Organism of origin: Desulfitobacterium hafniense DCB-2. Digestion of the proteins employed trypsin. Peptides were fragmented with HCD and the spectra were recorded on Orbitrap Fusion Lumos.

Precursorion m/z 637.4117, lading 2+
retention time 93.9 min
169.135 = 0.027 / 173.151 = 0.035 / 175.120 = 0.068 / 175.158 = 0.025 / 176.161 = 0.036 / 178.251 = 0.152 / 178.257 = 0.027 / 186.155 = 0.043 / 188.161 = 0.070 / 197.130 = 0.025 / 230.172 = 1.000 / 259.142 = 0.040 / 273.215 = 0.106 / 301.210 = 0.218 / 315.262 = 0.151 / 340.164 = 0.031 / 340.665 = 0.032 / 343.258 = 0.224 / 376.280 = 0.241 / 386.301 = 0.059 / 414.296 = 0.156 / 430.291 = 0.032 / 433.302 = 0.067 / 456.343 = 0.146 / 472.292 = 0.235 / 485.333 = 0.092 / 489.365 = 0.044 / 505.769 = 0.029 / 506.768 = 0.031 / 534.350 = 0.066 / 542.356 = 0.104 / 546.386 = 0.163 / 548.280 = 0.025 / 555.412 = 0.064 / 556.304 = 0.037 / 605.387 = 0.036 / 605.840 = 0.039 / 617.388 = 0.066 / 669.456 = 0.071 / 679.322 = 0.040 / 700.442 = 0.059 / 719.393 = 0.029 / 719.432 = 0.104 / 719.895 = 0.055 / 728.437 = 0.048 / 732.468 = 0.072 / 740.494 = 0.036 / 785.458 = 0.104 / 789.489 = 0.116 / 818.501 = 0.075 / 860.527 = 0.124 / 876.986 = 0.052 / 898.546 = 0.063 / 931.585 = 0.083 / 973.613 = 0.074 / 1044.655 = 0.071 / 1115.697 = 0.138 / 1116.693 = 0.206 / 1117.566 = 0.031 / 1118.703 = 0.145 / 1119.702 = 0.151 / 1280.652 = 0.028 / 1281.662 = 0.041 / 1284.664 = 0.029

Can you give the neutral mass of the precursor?
From (m/z − 1.00728) × 2 we get 1272.809 Da.

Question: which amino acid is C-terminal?
Lysine, written K.

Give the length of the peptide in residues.
Its length is 8 residues.

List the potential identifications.
(+229.16)-ALAGWGIK(+229.16) [0.99]

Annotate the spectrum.
y1	376.280
y2	489.365
y3	546.386
y4	732.468
y5	789.489
y6	860.527
y7	973.613
b1	301.210
b2	414.296
b3	485.333
b4	542.356
b5	728.437
b6	785.458
b7	898.546
a1	273.215
a2	386.301
a5	700.442
cleaved tag	230.172